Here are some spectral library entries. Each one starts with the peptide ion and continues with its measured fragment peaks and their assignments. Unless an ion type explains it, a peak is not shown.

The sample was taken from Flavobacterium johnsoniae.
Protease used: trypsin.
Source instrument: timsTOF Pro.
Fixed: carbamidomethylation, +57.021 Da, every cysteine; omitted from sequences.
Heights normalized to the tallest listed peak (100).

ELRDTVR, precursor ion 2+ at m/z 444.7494
215.139=3 <a2>
323.686=2 <y5 2+>
375.232=4 <y3>
486.267=2 <a4>
490.265=8 <y4>
514.263=6 <b4>
615.314=6 <b5>
629.334=7 <y5-NH3>
696.358=4 <b6-H2O>
714.372=5 <b6>
888.492=100 <prec>
Estimated confidence: confident, 98%

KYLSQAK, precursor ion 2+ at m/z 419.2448
328.194=3 <y3-H2O>
346.214=6 <y3>
387.238=12 <b3-H2O>
433.236=9 <y4>
546.321=32 <y5>
620.337=5 <b5>
709.388=100 <y6>
Estimated confidence: confident, 99%

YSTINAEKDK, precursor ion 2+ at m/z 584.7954
262.140=3 <y2>
334.141=6 <b3-H2O>
390.231=4 <y3>
450.740=4 <y8-H2O 2+>
576.290=10 <prec-NH3 2+>
590.311=11 <y5>
704.355=39 <y6>
817.442=19 <y7>
918.476=35 <y8>
1005.519=40 <y9>
1168.582=100 <prec>
Estimated confidence: confident, 99%

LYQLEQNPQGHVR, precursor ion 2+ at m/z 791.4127
388.186=2 <b3-NH3>
405.214=10 <b3>
468.276=4 <y4>
518.301=3 <b4>
645.820=7 <b11-H2O 2+>
647.348=5 <b5>
653.347=12 <y11 2+>
654.827=4 <b11 2+>
693.378=31 <y6>
807.421=11 <y7>
935.479=9 <y8>
1046.503=2 <y9-H2O>
1064.525=7 <y9>
1154.545=2 <b10-NH3>
1177.617=8 <y10>
1468.726=9 <y12>
1581.816=100 <prec>
Estimated confidence: confident, 99%

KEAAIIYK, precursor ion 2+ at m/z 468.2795
310.172=22 <y2>
385.209=19 <internal-EAAI>
400.217=19 <b4>
459.776=10 <prec-NH3 2+>
485.308=24 <a5>
513.306=30 <b5>
536.352=22 <y4>
607.380=12 <y5>
626.390=47 <b6>
678.423=53 <y6>
789.450=42 <b7>
807.468=100 <y7>
935.561=71 <prec>
Estimated confidence: confident, 99%